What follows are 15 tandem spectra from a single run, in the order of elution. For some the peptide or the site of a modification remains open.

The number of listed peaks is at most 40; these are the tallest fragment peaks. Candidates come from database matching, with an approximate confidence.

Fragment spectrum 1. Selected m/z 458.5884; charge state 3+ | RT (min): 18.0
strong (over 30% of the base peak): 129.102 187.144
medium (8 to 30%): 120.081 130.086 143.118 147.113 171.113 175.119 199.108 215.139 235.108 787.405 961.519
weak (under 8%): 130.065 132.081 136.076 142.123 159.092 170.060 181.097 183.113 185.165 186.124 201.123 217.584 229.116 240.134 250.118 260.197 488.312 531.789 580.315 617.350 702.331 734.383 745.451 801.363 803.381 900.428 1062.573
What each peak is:
  187.144 a2
  129.102 y1-H2O
  147.113 y1
  171.113 int PT-CO
  130.086 y1-NH3
  215.139 b2
  199.108 int PT
  961.519 y8
  260.197 y2
  1062.573 y9
  745.451 y6
  580.315 y10 2+
  617.350 y5
  181.097 int PT-H2O
  531.789 y9 2+
  488.312 y4
Peptide call: TLPTSEKEEVIK
Confidence in the match: confident
PTMs: none; Formula: C60H104N14O22; Cleavage: one end was not made by the enzyme

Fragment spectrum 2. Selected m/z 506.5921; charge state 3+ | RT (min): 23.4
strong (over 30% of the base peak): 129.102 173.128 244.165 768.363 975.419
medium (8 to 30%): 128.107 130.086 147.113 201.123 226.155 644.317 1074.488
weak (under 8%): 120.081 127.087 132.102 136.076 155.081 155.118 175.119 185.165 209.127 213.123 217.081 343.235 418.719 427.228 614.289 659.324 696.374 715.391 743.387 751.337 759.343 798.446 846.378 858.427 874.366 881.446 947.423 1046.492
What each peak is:
  173.128 a2
  244.165 y2
  129.102 y1-H2O
  201.123 b2
  147.113 y1
  226.155 y2-H2O
  130.086 y1-NH3
  1046.492 b9
  659.324 y11 2+
  343.235 y3
  217.081 int TD
Peptide call: TVTDDNRMLEVPK
Confidence in the match: fairly confident
PTMs: none; Formula: C63H108N18O23S; Cleavage: one end was not made by the enzyme

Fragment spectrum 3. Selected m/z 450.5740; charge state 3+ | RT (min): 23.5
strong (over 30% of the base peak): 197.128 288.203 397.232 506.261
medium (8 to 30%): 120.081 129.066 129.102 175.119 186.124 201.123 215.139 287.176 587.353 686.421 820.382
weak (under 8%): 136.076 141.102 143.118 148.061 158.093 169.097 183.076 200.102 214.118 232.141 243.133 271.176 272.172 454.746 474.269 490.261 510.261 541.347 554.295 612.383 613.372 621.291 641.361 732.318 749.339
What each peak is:
  288.203 y2
  506.261 int DFK[Dimethyl]S
  397.232 y6 2+
  175.119 y1
  215.139 a2
  120.081 immonium F
  554.295 y9 2+
  271.176 y2-NH3
  158.093 y1-NH3
  510.261 y8-NH3 2+
  200.102 int AQ
  490.261 y4
  454.746 y7 2+
  243.133 b2
Peptide call: EIAQDFK[Dimethyl]SDLR
Confidence in the match: fairly confident
PTMs: dimethylation on K7; Formula: C59H96N16O20

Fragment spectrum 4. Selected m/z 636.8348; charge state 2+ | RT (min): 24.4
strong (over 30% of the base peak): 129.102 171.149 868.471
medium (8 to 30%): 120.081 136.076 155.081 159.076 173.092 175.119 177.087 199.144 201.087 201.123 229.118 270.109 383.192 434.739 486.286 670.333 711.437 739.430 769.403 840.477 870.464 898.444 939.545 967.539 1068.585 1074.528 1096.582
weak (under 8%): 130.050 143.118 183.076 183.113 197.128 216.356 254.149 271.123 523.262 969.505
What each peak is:
  868.471 b8
  171.149 a2
  1068.585 a10
  967.539 b9
  840.477 a8
  1096.582 b10
  199.144 b2
  486.286 b4
  201.123 int VE-CO
  177.087 y2
  229.118 int VE
  939.545 a9
  739.430 b7
  159.076 y2-H2O
  155.081 int PG
  711.437 a7
  383.192 int PGVE
  1074.528 y10
  173.092 int EA-CO
  434.739 b8 2+
  201.087 int EA
  183.076 int EA-H2O
  254.149 int PGV
Peptide call: VVMRPGVEVEAS
Confidence in the match: confident
PTMs: none; Formula: C54H93N15O18S; Cleavage: one end was not made by the enzyme

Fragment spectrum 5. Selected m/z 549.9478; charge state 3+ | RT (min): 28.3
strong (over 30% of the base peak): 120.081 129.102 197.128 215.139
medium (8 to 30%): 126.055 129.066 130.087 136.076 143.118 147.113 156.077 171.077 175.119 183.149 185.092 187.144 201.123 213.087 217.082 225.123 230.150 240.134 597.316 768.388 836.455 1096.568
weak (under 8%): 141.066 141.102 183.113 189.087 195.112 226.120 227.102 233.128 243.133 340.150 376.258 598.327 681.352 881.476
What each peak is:
  129.102 y1-H2O
  215.139 a2
  136.076 immonium Y
  597.316 y10 2+
  225.123 b2-H2O
  147.113 y1
  1096.568 y9
  130.087 y1-NH3
  836.455 y7
  243.133 b2
  376.258 y3
  340.150 b3-H2O
Peptide call: ELDPPPYTMEVTKK
Confidence in the match: fairly confident
PTMs: none; Formula: C74H118N16O24S; Cleavage: one end was not made by the enzyme

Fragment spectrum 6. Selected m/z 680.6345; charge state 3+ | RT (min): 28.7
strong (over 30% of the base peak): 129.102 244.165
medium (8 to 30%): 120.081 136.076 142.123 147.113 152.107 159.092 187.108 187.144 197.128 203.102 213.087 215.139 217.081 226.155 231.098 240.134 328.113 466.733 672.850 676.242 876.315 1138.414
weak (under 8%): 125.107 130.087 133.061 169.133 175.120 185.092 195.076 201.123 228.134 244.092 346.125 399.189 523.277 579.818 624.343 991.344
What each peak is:
  244.165 y2
  129.102 y1-H2O
  187.144 a2
  120.081 immonium F
  197.128 b2-H2O
  147.113 y1
  226.155 y2-H2O
  215.139 b2
  328.113 int DDP
  130.087 y1-NH3
  346.125 int ETD
Peptide call: LTETDVFDAEKDDSDDPK
Confidence in the match: tentative

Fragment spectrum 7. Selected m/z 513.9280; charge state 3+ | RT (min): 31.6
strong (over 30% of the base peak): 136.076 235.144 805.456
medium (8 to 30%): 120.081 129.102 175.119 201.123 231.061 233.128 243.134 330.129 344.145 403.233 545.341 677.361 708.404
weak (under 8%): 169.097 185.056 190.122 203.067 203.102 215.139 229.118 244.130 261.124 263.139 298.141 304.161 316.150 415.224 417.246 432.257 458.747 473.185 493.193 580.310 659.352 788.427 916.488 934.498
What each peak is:
  136.076 immonium Y
  805.456 y6
  235.144 a2
  129.102 y1-H2O
  545.341 y4
  231.061 int DD
  708.404 y5
  201.123 int DL-CO
  344.145 int DDL
  243.134 int LE
  330.129 int VDD
  233.128 int PY-CO
  403.233 y6 2+
  261.124 int PY
  432.257 y3
  263.139 b2
  788.427 y6-NH3
  229.118 int DL
  215.139 int LE-CO
  934.498 y7
  916.488 y7-H2O
  493.193 b4
  203.067 int DD-CO
  659.352 int PYIER
  458.747 y7-H2O 2+
  473.185 int DDLE
Peptide call: YVDDLEPYIERK
Confidence in the match: confident
PTMs: none; Formula: C70H106N16O23; Cleavage: one end was not made by the enzyme

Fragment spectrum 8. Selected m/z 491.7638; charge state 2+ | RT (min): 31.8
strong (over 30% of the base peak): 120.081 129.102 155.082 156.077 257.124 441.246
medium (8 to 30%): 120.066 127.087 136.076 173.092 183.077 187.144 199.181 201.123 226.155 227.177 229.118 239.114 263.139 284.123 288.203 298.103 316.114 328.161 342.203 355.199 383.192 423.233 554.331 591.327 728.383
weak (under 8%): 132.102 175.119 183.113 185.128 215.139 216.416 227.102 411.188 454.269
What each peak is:
  156.077 y1
  257.124 y2
  441.246 y4
  328.161 y3
  239.114 y2-H2O
  173.092 a2
  298.103 b3-H2O
  183.077 b2-H2O
  201.123 int DL-CO
  229.118 int DL
  554.331 y5
  199.181 int LI-CO
  316.114 b3
  227.177 int LI
  342.203 int DLI
  423.233 y4-H2O
  411.188 b4-H2O
  185.128 int LA
Peptide call: EADLILATH
Confidence in the match: confident
PTMs: none; Formula: C43H71N11O15; Cleavage: one end was not made by the enzyme

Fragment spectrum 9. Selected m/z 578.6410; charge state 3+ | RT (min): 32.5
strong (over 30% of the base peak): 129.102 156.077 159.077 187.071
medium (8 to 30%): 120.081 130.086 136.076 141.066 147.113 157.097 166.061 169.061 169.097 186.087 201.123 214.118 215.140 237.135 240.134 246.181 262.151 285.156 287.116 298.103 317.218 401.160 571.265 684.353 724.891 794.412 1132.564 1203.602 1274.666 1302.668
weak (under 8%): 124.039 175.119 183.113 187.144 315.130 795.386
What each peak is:
  129.102 y1-H2O
  187.071 b2
  159.077 a2
  147.113 y1
  130.086 y1-NH3
  724.891 y13 2+
  214.118 int VGG
  246.181 y2
  136.076 immonium Y
  169.061 b2-H2O
  317.218 y3
  794.412 b15 2+
Peptide call: GEVGGVEEYRVIEAVK
Confidence in the match: fairly confident
PTMs: none; Formula: C76H124N20O26; Cleavage: one end was not made by the enzyme

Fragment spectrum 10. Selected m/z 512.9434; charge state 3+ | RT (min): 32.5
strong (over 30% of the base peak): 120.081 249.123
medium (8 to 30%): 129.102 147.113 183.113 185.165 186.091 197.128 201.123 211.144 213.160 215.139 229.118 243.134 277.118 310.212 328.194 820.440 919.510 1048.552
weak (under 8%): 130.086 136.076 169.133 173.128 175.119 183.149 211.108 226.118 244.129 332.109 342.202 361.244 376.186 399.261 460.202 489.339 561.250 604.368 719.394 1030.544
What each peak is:
  120.081 immonium F
  249.123 a2
  277.118 b2
  185.165 int VI-CO
  129.102 y1-H2O
  201.123 int VT
  243.134 int IE
  820.440 y7
  213.160 int VI
  215.139 int TL
  197.128 int TL-H2O
  229.118 int EV
  919.510 y8
  183.113 int VT-H2O
  147.113 y1
  1048.552 y9
  604.368 y5
  361.244 y3
  130.086 y1-NH3
  719.394 y6
  489.339 y4
  342.202 int EVI
  376.186 b3
  244.129 int DK
  460.202 int TDDK
  332.109 int TDD
  173.128 int VT-CO
  1030.544 y9-H2O
  211.108 int EV-H2O
Peptide call: FEVIEVTDDKTLK
Confidence in the match: confident
PTMs: none; Formula: C69H113N15O24; Cleavage: one end was not made by the enzyme

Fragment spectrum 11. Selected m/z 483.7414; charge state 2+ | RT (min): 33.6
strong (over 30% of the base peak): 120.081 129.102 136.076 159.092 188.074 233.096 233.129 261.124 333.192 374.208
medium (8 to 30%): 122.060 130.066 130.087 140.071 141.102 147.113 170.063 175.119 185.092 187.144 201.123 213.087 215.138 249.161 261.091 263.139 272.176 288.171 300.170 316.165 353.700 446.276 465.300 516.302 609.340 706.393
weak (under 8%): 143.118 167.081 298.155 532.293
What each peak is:
  233.096 a2
  333.192 y2
  129.102 y1-H2O
  374.208 int PYL
  136.076 immonium Y
  159.092 immonium W
  147.113 y1
  446.276 y3
  706.393 y5
  609.340 y4
  261.091 b2
  130.087 y1-NH3
  316.165 y2-NH3
  353.700 y5 2+
Peptide call: MEPYLWK
Confidence in the match: confident
PTMs: none; Formula: C47H67N9O11S; Cleavage: one end was not made by the enzyme

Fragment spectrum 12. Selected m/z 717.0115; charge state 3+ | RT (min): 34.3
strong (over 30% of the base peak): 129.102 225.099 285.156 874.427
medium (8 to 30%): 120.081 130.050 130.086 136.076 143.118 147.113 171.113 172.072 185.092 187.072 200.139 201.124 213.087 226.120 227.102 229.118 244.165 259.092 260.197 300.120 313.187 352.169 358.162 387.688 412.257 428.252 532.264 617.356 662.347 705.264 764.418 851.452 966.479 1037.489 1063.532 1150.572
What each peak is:
  129.102 y1-H2O
  120.081 immonium F
  851.452 y7
  1063.532 y9
  147.113 y1
  966.479 y8
  428.252 b4
  260.197 y2
  143.118 a2
  532.264 y9 2+
  130.086 y1-NH3
  617.356 y5
  300.120 int PDS
  358.162 int EVE
  171.113 b2
  764.418 y6
Peptide call: VAKEVEEGEDPDSFEEVLK
Confidence in the match: confident
PTMs: none; Formula: C93H145N21O37; Cleavage: one end was not made by the enzyme

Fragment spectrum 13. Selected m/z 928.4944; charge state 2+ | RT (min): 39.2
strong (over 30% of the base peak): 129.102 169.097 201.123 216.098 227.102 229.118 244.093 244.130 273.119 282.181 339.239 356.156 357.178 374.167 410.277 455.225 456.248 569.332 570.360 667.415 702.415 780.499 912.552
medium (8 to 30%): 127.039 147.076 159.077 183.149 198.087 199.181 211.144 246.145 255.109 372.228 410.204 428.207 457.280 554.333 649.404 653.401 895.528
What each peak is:
  356.156 b4-H2O
  912.552 y9
  244.093 int GDA
  273.119 b3
  339.239 int PIK
  374.167 b4
  455.225 b5-H2O
  410.277 int PIKA
  702.415 y7
  216.098 int AGS
  229.118 y2-NH3
  554.333 int PIKAGS
  255.109 b3-H2O
  895.528 y9-NH3
  246.145 y2
  198.087 int AGS-H2O
  159.077 b2
Peptide call: TGNTVGDADIPIKAGSIIN
Confidence in the match: fairly confident
PTMs: none; Formula: C79H134N22O29; Cleavage: one end was not made by the enzyme

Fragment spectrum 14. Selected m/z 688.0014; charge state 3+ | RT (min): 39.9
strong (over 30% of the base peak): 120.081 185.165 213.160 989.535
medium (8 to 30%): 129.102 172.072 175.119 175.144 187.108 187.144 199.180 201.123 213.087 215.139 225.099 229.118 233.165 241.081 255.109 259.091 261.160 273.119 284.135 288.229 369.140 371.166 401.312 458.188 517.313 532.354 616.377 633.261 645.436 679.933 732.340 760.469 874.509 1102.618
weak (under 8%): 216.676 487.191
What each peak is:
  185.165 a2
  120.081 immonium F
  213.160 b2
  371.166 y4
  633.261 y6
  284.135 y3
  732.340 y7
  487.191 int FDSH
Peptide call: LVEEQNFDLNKVFDSHAG
Confidence in the match: fairly confident
PTMs: none; Formula: C91H136N24O31; Cleavage: one end was not made by the enzyme

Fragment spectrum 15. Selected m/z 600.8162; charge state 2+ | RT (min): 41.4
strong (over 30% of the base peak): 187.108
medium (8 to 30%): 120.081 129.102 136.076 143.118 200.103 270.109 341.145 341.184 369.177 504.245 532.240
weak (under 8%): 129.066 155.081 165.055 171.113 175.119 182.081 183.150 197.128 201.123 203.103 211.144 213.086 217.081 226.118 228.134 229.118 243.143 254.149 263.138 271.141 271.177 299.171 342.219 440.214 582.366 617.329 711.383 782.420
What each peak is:
  187.108 y2
  270.109 int PGD
  136.076 immonium Y
  369.177 int PGDV
  532.240 int PGDVY
  200.103 b3
  341.145 int APGD
  299.171 b4
  226.118 int APG
  271.177 a4
  228.134 int GAV
  129.066 b2
Peptide call: AGAVAPGDVYIPA
Confidence in the match: doubtful

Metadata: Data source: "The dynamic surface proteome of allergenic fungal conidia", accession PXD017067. Sample conditions: organism: Alternaria alternata; material: resting conidia. Digest: trypsin. Which instrument? Q Exactive.